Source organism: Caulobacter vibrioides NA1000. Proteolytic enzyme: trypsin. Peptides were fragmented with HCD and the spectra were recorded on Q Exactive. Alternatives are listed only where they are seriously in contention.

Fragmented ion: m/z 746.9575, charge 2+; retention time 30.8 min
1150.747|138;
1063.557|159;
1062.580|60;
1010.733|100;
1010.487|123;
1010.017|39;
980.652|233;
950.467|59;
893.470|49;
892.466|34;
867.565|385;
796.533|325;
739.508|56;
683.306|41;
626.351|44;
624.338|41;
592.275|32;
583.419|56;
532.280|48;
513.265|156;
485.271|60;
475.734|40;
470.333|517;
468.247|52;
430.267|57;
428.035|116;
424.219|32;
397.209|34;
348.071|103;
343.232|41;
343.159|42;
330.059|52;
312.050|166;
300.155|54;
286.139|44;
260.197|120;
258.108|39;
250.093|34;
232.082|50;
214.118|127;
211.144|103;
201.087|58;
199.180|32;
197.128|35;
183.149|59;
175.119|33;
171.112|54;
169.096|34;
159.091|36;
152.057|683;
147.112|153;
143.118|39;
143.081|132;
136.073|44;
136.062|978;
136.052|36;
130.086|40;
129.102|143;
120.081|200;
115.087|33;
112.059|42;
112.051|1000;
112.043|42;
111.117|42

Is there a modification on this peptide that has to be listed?
No reportable modification.

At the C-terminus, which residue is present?
K, that is, lysine.

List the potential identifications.
AAAEGLLAGGVLPIIK, probability 99%

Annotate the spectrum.
470.33  y4
867.57  y9
796.53  y8
980.65  y10
513.27  b6
147.11  y1
129.10  y1-H2O
1150.75  y12
143.08  b2
214.12  b3
260.20  y2
485.27  a6
739.51  y7
583.42  y5
300.16  int(EGL)
626.35  b7
343.16  b4
130.09  y1-NH3
258.11  int(AEG)
115.09  a2

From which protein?
beta-N-acetylhexosaminidase (CCNA_02085, A0A0H3C9G9), residues 161 to 176.